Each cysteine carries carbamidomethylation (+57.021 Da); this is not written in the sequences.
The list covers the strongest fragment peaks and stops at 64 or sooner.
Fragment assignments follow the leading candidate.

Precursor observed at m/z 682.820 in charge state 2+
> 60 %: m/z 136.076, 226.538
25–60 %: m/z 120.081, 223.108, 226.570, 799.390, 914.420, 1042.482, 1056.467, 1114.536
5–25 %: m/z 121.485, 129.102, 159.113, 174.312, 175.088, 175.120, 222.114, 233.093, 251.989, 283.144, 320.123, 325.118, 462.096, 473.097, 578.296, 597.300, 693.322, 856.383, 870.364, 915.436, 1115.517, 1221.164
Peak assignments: y_1 +R 175.120; y_5 597.300; y_7 +TT 799.390; y_8 +D 914.420; y_10 +SL 1114.536; b_2-H2O 233.093; b_3-H2O 320.123; a_2 223.108; immonium F 120.081; immonium Y 136.076
Best hit: YSSLDTTFSSTR (90%)
Mods: none
Molecular formula: C58H89N15O23
Backbone bonds with an ion: 5 of 11
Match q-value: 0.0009
Residues whose order the peaks leave open: Y1-S2, S3-L4, F8-T11

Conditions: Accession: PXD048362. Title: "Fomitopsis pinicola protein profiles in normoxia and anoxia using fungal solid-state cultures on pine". Sample source (organism): Fomitopsis pinicola. The protein sample was treated with trypsin for digestion. The mass spectrometer was Orbitrap Exploris 480.